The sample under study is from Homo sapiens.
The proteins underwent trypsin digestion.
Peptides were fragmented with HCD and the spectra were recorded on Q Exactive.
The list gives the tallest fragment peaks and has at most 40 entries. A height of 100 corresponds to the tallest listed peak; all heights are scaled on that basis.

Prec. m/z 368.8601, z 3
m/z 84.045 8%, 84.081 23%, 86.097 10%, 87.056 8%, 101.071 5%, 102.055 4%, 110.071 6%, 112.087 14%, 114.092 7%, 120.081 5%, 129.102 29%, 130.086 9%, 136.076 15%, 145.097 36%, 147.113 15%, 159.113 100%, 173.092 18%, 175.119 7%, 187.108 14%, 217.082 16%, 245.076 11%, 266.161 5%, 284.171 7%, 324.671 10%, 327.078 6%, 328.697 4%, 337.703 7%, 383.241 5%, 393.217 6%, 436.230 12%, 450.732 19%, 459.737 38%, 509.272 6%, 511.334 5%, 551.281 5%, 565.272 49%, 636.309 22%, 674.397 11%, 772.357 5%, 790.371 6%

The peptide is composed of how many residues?
Peptide length = 9 residues.

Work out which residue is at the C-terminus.
K, lysine.

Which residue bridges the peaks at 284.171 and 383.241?
Between the peaks lies a gap of 99.070, matching valine (V), for which the residue mass is 99.068.

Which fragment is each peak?
147.11 y1 +K; 284.17 y2 +H; 383.24 y3 +V; 511.33 y4 +K; 674.40 y5 +Y; 337.70 y5++; 459.74 y7++ +DE; 509.27 y8++ +V; 187.11 b2 +SV; 129.10 y1-H2O; 130.09 y1-NH3; 266.16 y2-H2O; 393.22 y6-H2O++; 450.73 y7-H2O++; 159.11 a2; 217.08 int DE-CO; 245.08 int DE; 84.05 immonium E-H2O; 84.08 immonium K-NH3; 102.06 immonium E; 110.07 immonium H; 136.08 immonium Y

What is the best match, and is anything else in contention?
SVDEYKVHK (confident)